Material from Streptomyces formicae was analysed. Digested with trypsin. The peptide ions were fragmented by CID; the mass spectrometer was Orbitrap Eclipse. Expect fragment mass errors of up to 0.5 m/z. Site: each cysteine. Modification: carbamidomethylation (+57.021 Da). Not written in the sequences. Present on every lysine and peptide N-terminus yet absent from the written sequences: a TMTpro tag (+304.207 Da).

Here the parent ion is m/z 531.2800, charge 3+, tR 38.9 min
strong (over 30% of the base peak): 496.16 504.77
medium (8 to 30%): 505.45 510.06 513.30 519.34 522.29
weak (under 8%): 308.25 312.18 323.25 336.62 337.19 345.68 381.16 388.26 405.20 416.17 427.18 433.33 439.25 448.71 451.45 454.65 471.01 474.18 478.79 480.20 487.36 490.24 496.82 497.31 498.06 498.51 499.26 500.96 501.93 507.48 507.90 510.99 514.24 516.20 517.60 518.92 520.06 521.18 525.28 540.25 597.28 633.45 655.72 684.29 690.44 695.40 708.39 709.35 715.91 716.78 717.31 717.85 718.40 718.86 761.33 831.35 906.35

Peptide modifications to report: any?
Yes. On the peptide: oxidation on M7.

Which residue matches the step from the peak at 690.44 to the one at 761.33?
Observed 70.89, residue mass 71.04, matched to alanine (A).

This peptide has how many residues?
13 residues long.

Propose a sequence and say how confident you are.
GAVTGAM[+15.9949]SGIDHR - very strong

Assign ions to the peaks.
{"y2": 312.18, "y5": 597.28, "y6": 684.29, "b2": 433.33, "b4": 633.45, "b5": 690.44, "b6": 761.33, "b12^2": 709.35}